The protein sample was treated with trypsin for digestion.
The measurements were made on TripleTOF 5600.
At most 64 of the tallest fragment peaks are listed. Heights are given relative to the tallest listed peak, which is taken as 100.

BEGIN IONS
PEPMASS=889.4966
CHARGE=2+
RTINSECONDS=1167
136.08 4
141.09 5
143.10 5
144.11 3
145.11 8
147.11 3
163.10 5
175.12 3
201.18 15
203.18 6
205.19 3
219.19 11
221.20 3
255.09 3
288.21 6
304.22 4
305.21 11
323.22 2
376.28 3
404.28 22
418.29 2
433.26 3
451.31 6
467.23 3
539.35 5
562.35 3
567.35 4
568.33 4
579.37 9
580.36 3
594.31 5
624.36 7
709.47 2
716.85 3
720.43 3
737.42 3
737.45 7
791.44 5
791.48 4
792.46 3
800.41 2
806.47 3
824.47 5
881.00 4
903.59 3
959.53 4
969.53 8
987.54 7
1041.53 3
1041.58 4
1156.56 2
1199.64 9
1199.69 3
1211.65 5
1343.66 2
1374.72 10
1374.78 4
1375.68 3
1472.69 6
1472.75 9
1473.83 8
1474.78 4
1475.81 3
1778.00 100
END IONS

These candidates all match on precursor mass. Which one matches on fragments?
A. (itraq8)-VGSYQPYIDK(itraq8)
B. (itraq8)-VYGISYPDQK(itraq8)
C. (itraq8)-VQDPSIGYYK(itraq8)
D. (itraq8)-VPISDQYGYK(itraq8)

B fits best. b and y ions matched to peaks: 3 for A, 13 for B, 3 for C and 3 for D.

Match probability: 99%
Peak labels: 136.08 imm(Y); 305.21 intact tag; 376.28 a1; 404.28 b1; 451.31 y1; 539.35 a2; 562.35 y2-NH3; 567.35 b2; 579.37 y2; 624.36 b3; 737.45 b4; 791.44 y4; 806.47 b5-H2O; 824.47 b5; 881.00 precursor-NH3++; 969.53 b6-H2O; 987.54 b6; 1041.53 y6; 1199.64 b8; 1211.65 y8; 1374.72 y9